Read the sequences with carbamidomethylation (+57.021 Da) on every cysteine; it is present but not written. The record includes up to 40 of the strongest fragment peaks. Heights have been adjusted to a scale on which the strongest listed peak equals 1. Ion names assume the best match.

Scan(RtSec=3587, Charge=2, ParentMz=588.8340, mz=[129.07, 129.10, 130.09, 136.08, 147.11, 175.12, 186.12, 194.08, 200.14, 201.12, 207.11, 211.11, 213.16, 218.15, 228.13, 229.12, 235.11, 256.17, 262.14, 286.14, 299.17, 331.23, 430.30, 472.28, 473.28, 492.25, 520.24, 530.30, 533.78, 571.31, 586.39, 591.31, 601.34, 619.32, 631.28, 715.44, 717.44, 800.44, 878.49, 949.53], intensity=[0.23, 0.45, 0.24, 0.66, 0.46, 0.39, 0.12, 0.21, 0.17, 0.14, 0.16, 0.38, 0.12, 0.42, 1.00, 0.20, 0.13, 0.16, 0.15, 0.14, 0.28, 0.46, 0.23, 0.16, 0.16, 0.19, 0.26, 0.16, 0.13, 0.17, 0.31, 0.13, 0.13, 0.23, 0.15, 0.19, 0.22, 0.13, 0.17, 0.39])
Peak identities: 147.11 = y1 +K, 218.15 = y2 +A, 331.23 = y3 +I, 430.30 = y4 +V, 586.39 = y6 +GV, 715.44 = y7 +E, 878.49 = y8 +Y, 949.53 = y9 +A, 228.13 = b2 +VQ, 299.17 = b3 +A, 129.10 = y1-H2O, 130.09 = y1-NH3, 201.12 = y2-NH3, 530.30 = y10-H2O++, 211.11 = b2-NH3, 631.28 = b6-NH3, 200.14 = a2, 256.17 = internal-GVV, 286.14 = internal-EGV, 136.08 = immonium Y
Peptide: VQAYEGVVIAK
Confidence: confident
PTMs: none; Chemical formula: C54H89N13O16; Calculated monoisotopic mass: 1175.6550 Da; Mass error: -1.3 ppm; Matched intensity: 65%; Protein match: Large ribosomal subunit protein bL19 (rplS, Q1LQD9); Position in protein: 44-54; Order taken from the database: V1-Q2, G6-V7

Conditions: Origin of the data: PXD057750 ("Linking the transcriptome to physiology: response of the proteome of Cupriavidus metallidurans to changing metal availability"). Source organism: Cupriavidus metallidurans CH34. Recorded for this sample: medium: Tris-buffered mineral salt medium with sodium gluconate. Protein digestion was performed with trypsin. Setup: Orbitrap Exploris 480, HCD.